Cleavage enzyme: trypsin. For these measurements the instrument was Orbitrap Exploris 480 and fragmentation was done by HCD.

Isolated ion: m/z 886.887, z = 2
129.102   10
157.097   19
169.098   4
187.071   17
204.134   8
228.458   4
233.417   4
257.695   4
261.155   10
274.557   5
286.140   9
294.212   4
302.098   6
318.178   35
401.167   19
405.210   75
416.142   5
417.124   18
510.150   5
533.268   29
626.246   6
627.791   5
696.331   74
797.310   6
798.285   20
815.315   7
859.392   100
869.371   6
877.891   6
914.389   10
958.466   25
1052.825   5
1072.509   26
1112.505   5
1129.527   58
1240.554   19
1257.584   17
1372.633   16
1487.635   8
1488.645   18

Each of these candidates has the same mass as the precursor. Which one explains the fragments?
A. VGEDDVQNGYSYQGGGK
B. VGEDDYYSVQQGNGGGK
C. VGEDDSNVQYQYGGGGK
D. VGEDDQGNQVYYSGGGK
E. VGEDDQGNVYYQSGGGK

E.

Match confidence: very high, 99%
Peak assignments: 204.134 y2, 261.155 y3, 318.178 y4, 405.210 y5, 533.268 y6, 696.331 y7, 859.392 y8, 958.466 y9, 1072.509 y10, 1129.527 y11, 1257.584 y12, 1487.635 y14, 157.097 b2, 286.140 b3, 401.167 b4, 815.315 b8, 914.389 b9, 1112.505 y11-17, 1240.554 y12-17, 626.246 b6-18, 797.310 b8-18, 798.285 b8-17, 129.102 a2, 877.891 parent-18^2, 187.071 internal-GE, 302.098 internal-GED, 416.142 internal-DDQG, 417.124 internal-GEDD